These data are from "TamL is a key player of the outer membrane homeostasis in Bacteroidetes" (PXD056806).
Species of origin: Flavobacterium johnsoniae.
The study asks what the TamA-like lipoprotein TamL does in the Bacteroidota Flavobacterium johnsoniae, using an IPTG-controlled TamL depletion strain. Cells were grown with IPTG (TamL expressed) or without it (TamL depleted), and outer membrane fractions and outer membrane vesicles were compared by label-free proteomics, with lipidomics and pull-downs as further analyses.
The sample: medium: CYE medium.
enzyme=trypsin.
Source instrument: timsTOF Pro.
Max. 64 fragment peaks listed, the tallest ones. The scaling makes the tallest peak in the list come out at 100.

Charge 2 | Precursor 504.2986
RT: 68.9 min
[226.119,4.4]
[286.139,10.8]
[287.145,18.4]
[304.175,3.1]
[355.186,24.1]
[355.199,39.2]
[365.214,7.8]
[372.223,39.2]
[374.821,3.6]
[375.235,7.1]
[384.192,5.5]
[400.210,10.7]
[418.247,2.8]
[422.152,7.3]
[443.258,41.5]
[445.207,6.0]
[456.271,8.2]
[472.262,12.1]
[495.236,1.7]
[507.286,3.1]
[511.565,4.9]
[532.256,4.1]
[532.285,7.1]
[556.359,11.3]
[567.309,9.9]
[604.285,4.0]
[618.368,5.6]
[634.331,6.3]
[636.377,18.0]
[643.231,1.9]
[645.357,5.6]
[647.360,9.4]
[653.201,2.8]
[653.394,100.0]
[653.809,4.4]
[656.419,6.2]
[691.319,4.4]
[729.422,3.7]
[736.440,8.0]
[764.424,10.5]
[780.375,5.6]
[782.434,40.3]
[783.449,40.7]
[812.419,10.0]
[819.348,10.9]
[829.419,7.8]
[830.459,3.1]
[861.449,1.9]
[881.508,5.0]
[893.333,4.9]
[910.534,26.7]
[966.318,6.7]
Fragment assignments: 372.223 y4; 443.258 y5; 653.394 y7; 782.434 y8; 910.534 y9; 355.199 b3; 636.377 b6; 764.424 y8-H2O; 618.368 b6-H2O; 226.119 internal-APG
Suggested sequence: PKEPIAPGAK (prob. 99%)
Calculated monoisotopic mass: 1006.5811 Da; Matched intensity: 50%; Bonds covered: 5 of 9; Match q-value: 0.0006; Observed mass: 1006.583 Da; Order not fixed by the main ion series: P4-I5, P7-K10